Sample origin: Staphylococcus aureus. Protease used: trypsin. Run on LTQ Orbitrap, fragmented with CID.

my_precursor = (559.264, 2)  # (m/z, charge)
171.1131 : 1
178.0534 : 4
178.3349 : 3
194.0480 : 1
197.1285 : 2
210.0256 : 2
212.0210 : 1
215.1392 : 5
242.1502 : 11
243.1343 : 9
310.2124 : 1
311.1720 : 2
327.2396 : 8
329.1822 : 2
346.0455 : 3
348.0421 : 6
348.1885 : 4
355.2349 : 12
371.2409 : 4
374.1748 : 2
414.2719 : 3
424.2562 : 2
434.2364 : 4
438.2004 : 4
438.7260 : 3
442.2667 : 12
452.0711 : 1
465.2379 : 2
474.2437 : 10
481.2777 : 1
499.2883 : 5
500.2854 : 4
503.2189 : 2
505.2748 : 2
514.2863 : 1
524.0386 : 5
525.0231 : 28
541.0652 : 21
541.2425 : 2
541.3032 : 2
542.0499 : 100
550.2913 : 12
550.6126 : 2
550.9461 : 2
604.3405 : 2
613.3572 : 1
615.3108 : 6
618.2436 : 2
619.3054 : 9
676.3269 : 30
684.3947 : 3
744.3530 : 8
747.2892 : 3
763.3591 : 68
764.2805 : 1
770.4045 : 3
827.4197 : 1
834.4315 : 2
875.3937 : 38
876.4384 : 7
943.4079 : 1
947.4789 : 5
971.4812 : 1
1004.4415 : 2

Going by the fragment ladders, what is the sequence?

A neutral mass of 1116.513 Da follows from the precursor at m/z 559.264 with charge 2+.

y ions, from the C-terminus, starting at water plus a proton (19.018):
y ion 371.2409: +352.2231 = a stretch of undetermined residues
y ion 500.2854: +129.0445 = E
y ion 615.3108: +115.0254 = D
y ion 744.3530: +129.0422 = E
y ion 875.3937: +131.0407 = M
y ion 1004.4415: +129.0478 = E
From the end of the y ladder to the whole peptide (MH+): 113.08 = L/I

Reading the b ions from the N-terminus, with a proton (1.007) as the start:
b2 243.1343: +242.1270 = a gap, perhaps E + L/I, or K + N
b3 374.1748: +131.0405 = M
b4 503.2189: +129.0441 = E
b5 618.2436: +115.0247 = D
b6 747.2892: +129.0456 = E
b8 943.4079: +196.1187 = a gap, perhaps P + V
From the end of the b ladder to the whole peptide (MH+, less water): 156.10 = R

Result: LEMEDE[gap 196.1187]R, incomplete where a mass is shown. Leu and Ile weigh the same, so both are written L.

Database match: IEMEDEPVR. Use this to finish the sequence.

PV weighs 196.121, for the gap of 196.1187.
Calculated mass 1116.512 Da; observed 1116.513 Da.

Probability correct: 0.99
Fragment assignments: [(215.1392, "a2"), (243.1343, "b2"), (371.2409, "y3"), (374.1748, "b3"), (438.2004, "y7(2+)"), (500.2854, "y4"), (503.2189, "b4"), (615.3108, "y5"), (618.2436, "b5"), (744.3530, "y6"), (747.2892, "b6"), (875.3937, "y7"), (943.4079, "b8"), (1004.4415, "y8")]